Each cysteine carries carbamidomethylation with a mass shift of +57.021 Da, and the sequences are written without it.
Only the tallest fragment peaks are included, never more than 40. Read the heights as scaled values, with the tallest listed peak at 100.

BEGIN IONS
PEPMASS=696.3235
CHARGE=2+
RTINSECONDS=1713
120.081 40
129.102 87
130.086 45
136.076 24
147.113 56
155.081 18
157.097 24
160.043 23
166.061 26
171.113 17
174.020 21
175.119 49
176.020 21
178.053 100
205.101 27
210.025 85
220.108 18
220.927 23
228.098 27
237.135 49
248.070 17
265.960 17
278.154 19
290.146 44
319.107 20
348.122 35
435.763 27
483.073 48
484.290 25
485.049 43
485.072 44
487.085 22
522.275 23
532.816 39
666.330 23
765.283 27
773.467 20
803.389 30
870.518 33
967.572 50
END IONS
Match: TMDLQHGSPFMK
Confidence: 0.99
Modifications: none | Elemental formula: C60H94N16O18S2 | Calculated mass: 1390.6373 Da | Precursor error: -3.5 ppm | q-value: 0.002 | From protein: L-lactate dehydrogenase A-like 6A (LDHAL6A, Q6ZMR3) | Species: Homo sapiens | Measured neutral mass: 1390.632 Da | Stretches of unproven order: T1-D3, L4-Q5, G7-S8, P9-F10
Interpreted peaks: 147.11 [y1], 278.15 [y2], 522.28 [y4], 666.33 [y6], 803.39 [y7], 348.12 [b3], 129.10 [y1-H2O], 130.09 [y1-NH3], 205.10 [a2], 120.08 [immonium F]

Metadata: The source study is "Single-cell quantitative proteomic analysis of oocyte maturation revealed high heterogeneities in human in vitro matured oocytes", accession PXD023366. Sample from Homo sapiens. Recorded for this sample: material: oocyte (single cell); time: germinal vesicle stage; treatment: none (immature). Protease used: trypsin. Note that the data were acquired on Q Exactive HF with HCD fragmentation.